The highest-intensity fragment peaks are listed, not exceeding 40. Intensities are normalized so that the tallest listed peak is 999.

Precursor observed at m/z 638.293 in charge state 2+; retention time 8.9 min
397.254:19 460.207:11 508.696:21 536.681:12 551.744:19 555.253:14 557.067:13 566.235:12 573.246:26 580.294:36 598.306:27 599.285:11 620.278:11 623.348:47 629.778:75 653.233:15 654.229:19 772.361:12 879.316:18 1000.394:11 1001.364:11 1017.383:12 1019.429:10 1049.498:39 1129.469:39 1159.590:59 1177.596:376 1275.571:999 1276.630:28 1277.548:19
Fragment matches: 397.254 y3 | 508.696 b8^2 | 555.253 b5-H3PO4 | 623.348 y5 | 629.778 parent-NH3^2 | 653.233 b5 | 879.316 b7 | 1049.498 y9-H3PO4 | 1129.469 b9 | 1275.571 parent
Assignment: KENNS[+79.9663]PEHLK
Certainty: high, 90%
Calculated mass: 1274.5656 Da
Intensity explained: 64%
Species: Homo sapiens

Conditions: Species: Homo sapiens. Sample details: strain: HEK293T; material: cell lysate; extract: TiO2 phosphopeptide enrichment. Enzyme used for proteolysis: trypsin.